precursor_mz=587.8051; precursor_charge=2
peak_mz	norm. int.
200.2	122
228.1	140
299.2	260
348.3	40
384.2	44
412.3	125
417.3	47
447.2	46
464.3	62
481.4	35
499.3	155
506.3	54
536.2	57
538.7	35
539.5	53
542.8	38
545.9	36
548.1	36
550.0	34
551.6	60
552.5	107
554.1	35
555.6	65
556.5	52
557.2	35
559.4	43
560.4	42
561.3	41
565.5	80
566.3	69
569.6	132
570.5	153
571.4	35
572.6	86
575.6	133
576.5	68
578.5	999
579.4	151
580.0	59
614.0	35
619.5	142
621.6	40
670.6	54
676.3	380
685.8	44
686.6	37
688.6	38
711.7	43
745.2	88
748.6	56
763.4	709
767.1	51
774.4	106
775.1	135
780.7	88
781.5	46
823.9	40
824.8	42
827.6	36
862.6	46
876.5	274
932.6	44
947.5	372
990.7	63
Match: [Carbamidomethyl]-GLAISGGDVGGSK, uncertain
What each peak is: y4 348.3 | y5 447.2 | y7 619.5 | y8 676.3 | y9 763.4 | y10 876.5 | y11 947.5 | b2 228.1 | b3 299.2 | b4 412.3 | b5 499.3 | b9 827.6 | b5-H2O 481.4 | a2 200.2 | a4 384.2 | p-H2O²⁺ 578.5

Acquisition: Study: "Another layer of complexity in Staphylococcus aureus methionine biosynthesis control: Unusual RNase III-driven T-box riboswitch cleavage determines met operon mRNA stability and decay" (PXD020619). Source species: Staphylococcus aureus subsp. aureus str. Newman. Recorded for this sample: strain: Newman; material: cells; medium: chemically defined medium without methionine; treatment: methionine addition after methionine deprivation; dose: 10 mM methionine; time: 60 min after methionine addition; method: Orbitrap Elite, label-free. The proteins had been digested by trypsin. Spectra were acquired by CID fragmentation. Fragment m/z values are accurate only to about 0.5.